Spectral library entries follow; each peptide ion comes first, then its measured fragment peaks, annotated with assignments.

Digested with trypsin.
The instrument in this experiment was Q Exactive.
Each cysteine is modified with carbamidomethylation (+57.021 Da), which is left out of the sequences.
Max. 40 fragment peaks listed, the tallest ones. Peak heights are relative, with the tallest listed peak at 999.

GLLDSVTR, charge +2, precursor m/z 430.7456
70.066	18	?
86.097	106	L/I immonium
129.102	12	?
143.117	146	a2
147.112	11	?
171.112	66	b2
175.118	27	y1
199.180	11	?
201.123	18	internal VT
229.117	17	internal LD
244.165	35	?
259.139	33	y2-17
276.166	22	y2
299.124	23	?
375.234	25	y3
462.266	451	y4
577.292	999	y5
690.375	949	y6
How sure: firm

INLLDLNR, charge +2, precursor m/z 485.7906
70.066	10	?
72.082	17	?
86.097	122	L/I immonium
120.081	11	?
129.102	16	?
136.076	12	?
175.119	35	y1
183.113	32	?
200.139	49	a2
201.123	11	?
211.108	35	b2-17
228.134	196	b2
244.166	10	?
272.172	117	?
289.163	18	y2
296.197	75	?
341.218	60	b3
402.246	230	y3
409.281	63	?
517.273	527	y4
630.357	720	y5
743.441	999	y6
840.458	242	y7-17
857.483	924	y7
How sure: good

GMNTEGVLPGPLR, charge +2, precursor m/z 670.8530
110.071	16	?
120.081	20	?
129.102	14	?
130.065	11	?
136.075	17	?
147.112	11	?
161.074	12	a2
175.119	14	y1
189.069	10	b2
197.127	11	?
198.087	11	internal NT-18
201.122	11	?
215.139	11	?
216.097	17	internal NT
244.164	73	?
245.094	23	?
247.074	13	?
262.127	11	?
303.110	12	b3
357.175	10	?
398.209	18	?
404.157	13	b4
442.274	31	y4
462.268	39	?
515.753	79	?
522.302	62	y5-17
539.329	623	y5
547.752	341	?
586.289	85	?
652.410	358	y6
687.846	67	?
704.389	76	?
723.363	129	?
772.896	85	?
808.503	999	y8
850.412	149	?
937.539	453	y9
1038.595	384	y10
How sure: firm